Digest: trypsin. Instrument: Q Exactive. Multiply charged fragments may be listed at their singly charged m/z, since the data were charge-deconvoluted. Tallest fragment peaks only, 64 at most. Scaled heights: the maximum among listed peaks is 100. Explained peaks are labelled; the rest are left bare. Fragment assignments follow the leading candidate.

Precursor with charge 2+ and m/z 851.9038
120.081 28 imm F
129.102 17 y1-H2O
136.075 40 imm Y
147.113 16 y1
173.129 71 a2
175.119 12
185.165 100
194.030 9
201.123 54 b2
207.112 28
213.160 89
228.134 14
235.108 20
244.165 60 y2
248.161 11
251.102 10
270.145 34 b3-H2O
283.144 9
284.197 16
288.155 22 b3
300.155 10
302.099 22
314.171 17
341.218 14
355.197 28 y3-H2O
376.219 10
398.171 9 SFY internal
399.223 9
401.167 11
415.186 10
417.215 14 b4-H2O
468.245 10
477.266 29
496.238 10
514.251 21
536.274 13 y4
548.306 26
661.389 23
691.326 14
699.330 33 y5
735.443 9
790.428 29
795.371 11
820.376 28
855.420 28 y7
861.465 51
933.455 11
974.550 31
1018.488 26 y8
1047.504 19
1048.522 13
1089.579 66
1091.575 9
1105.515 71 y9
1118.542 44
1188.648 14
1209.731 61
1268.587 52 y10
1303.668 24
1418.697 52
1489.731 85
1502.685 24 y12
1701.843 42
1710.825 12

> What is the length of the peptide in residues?
Residues: 14.

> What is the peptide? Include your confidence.
* SLSFYSYGVYYEPK: 99%

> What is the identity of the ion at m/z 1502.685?
At m/z 1502.685 the ion is y12, which denotes the last 12 residues (SFYSYGVYYEPK), charge 1+.

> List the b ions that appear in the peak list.
b2 and b3.

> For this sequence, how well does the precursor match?
The calculated m/z comes out at 851.9036, for an error of +0.2 ppm.

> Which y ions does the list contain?
y1, y2, y4, y5, y7, y8, y9, y10 and y12.